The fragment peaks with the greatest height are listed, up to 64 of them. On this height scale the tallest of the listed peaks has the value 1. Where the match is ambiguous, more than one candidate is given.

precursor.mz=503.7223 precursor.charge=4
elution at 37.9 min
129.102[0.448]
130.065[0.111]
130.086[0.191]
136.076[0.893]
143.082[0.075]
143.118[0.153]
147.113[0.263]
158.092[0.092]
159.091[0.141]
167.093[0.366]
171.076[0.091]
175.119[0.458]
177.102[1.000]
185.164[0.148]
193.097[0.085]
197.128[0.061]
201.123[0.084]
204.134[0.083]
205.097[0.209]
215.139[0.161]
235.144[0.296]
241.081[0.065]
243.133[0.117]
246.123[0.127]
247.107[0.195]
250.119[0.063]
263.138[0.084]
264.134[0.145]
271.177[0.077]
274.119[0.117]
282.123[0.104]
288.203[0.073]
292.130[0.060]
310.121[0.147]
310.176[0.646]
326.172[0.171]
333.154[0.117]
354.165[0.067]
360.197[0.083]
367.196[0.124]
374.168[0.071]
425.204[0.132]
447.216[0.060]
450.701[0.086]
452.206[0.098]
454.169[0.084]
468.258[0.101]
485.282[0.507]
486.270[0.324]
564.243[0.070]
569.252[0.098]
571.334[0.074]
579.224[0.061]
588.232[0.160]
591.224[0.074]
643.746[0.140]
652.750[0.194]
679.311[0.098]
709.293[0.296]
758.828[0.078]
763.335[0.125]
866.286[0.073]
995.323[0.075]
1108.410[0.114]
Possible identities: {"GFQYVLEC[Carbamidomethyl]DHH[Carbamidomethyl]SGDYK": 0.85, "other": 0.15}
Modifications: carbamidomethylation on C8 and carbamidomethylation on H11; Chemical formula: C88H122N24O29S; Monoisotopic mass: 2010.8530 Da; Error: +3.5 ppm; Matched intensity: 54%; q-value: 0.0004; Protein's organism: Homo sapiens; Precursor neutral mass: 2010.860 Da; Order taken from the database: G1-F2, C8-D9, S12-G13
Fragment annotation:
y_1-H2O 129.102
y_1-NH3 130.086
Imm-Y 136.076
y_1 147.113
a_2 177.102
b_2 205.097
internal LE-CO 215.139
internal YV-CO 235.144
internal LE 243.133
internal YV 263.138
internal QY-CO 264.134
internal QY 292.130
y_2 310.176
b_3 333.154
y_3 425.204
y_7^2+ 450.701
internal H[Carbamidomethyl]SGD 454.169
y_5 569.252
y_9-H2O^2+ 579.224
y_9^2+ 588.232
y_10-H2O^2+ 643.746
y_10^2+ 652.750
y_11^2+ 709.293
y_12^2+ 758.828
y_6 763.335

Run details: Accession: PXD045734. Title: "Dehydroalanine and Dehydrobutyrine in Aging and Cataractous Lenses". Sample: Homo sapiens. Experimental condition: material: lens fiber cells; extract: urea-insoluble fraction; lens region: cortex. The proteins underwent trypsin digestion. MS instrument: Q Exactive | fragmentation: HCD.